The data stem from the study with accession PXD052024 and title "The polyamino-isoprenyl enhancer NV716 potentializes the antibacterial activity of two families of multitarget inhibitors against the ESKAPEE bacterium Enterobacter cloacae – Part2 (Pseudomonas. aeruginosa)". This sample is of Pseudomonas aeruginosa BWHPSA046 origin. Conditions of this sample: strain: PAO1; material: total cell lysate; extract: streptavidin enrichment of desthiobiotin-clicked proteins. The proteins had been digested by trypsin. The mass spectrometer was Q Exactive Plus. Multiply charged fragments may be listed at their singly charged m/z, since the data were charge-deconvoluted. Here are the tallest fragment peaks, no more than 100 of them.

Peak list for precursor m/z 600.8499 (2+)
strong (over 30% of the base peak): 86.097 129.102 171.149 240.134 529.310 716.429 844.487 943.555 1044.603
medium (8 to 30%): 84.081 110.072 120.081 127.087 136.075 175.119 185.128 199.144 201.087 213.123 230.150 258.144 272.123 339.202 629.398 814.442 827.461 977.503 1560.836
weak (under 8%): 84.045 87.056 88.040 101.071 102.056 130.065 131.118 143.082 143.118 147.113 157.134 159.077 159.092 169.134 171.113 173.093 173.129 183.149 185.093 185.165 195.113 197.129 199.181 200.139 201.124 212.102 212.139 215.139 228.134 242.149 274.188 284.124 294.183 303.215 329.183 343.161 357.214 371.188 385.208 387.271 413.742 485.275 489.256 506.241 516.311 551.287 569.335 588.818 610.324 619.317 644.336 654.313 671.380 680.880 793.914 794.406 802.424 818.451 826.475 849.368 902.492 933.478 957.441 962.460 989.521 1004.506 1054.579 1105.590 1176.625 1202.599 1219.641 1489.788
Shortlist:
1) (+57.02)-VTVQSLEIVR, 85%
2) another sequence or form, 15%
Formula: C52H93N15O17
Precursor error: -1.8 ppm
Matched intensity: 54%
Bonds covered: 9 of 9
Measured neutral mass: 1199.685 Da
Residues whose order the peaks leave open: none
Peak assignments:
| m/z | ion |
|---|---|
| 175.119 | y1 |
| 274.188 | y2 |
| 387.271 | y3 |
| 516.311 | y4 |
| 629.398 | y5 |
| 716.429 | y6 |
| 844.487 | y7 |
| 943.555 | y8 |
| 1044.603 | y9 |
| 258.144 | b2 |
| 357.214 | b3 |
| 485.275 | b4 |
| 826.475 | y7-H2O |
| 827.461 | y7-NH3 |
| 413.742 | y7-H2O 2+ |
| 240.134 | b2-H2O |
| 339.202 | b3-H2O |
| 129.102 | a1 |
| 230.150 | a2 |
| 173.129 | internal TV-CO |
| 200.139 | internal VQ-CO |
| 201.124 | internal TV |
| 228.134 | internal VQ |
| 329.183 | internal TVQ |
| 84.045 | imm E-H2O |
| 86.097 | imm L/I |
| 101.071 | imm Q |
| 102.056 | imm E |